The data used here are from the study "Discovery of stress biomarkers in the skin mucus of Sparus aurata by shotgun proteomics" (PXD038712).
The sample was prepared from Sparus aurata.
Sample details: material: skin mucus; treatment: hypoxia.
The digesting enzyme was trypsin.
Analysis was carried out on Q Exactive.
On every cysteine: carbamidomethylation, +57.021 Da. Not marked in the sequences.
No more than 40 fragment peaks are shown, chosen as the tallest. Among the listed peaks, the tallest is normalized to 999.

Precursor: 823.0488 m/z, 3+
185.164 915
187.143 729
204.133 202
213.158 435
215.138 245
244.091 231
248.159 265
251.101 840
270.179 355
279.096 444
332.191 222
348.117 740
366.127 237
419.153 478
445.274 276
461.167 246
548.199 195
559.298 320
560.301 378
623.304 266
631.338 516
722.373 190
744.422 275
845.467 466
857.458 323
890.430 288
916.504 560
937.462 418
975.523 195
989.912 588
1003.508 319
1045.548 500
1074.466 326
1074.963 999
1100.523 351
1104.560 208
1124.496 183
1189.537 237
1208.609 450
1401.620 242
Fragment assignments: 187.14 (a_2); 215.14 (b_2); 248.16 (y_2); 623.30 (y_5); 722.37 (y_6); 937.46 (y_8); 1100.52 (y_9)
Likeliest peptide: TLQGSVSPM[+15.9949]TDSFYNTVM[+15.9949]EVTK
How sure: good
Not ruled out: none close
Modifications: oxidation on M9 and oxidation on M18; Error: -2.0 ppm; Share of listed intensity explained: 16%; Residues whose order the peaks leave open: T1-L2, Q3-F13, N15-T16, M18-V20, T21-K22